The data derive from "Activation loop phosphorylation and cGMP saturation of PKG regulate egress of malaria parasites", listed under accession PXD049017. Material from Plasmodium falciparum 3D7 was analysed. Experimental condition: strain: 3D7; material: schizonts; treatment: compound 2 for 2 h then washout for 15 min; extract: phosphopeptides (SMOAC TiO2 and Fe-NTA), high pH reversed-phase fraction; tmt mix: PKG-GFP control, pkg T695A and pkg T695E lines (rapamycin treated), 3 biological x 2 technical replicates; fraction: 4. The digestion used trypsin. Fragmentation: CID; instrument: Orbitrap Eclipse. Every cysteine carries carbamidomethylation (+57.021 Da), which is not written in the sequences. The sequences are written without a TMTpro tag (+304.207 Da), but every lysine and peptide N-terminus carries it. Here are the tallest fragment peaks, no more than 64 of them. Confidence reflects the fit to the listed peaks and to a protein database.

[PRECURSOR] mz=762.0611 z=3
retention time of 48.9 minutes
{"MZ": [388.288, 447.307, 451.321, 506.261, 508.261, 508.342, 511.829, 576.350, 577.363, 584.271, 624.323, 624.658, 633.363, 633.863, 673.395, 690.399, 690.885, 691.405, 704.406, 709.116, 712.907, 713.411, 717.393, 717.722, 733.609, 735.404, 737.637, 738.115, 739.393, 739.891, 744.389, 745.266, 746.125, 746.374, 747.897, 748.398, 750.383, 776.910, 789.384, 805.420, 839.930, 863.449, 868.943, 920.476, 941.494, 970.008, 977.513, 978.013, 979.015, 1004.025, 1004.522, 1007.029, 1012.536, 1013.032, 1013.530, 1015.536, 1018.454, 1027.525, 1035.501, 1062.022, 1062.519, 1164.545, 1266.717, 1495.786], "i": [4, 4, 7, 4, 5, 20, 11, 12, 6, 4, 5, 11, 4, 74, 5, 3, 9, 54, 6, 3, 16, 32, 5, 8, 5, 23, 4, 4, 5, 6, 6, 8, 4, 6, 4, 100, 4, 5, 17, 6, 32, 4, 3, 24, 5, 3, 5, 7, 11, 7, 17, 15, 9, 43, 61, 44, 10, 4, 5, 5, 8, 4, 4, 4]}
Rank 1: GVKEEDNDGGS[Phospho]GK, confident
Formula: C74[13C]21H158N19[15N]6O36P
Explained intensity: 49%
Backbone bonds with an ion: 10 of 12
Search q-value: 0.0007
Species: Plasmodium falciparum
Precursor neutral mass: 2283.161 Da
Assignments:
mz,ion
447.307,b3^2+
451.321,y1
508.342,y2
511.829,b4^2+
576.350,b5^2+
577.363,y3-H3PO4
633.863,b6^2+
690.885,b7^2+
691.405,y5-H3PO4
739.393,b8-H2O^2+
739.891,b8-NH3^2+
748.398,b8^2+
776.910,b9^2+
789.384,y5
805.420,b10^2+
839.930,b11-H3PO4^2+
863.449,y11-H3PO4^2+
920.476,y7-H3PO4
1018.454,y7
1035.501,y8-H3PO4
1164.545,y9-H3PO4
1266.717,b6
1495.786,b8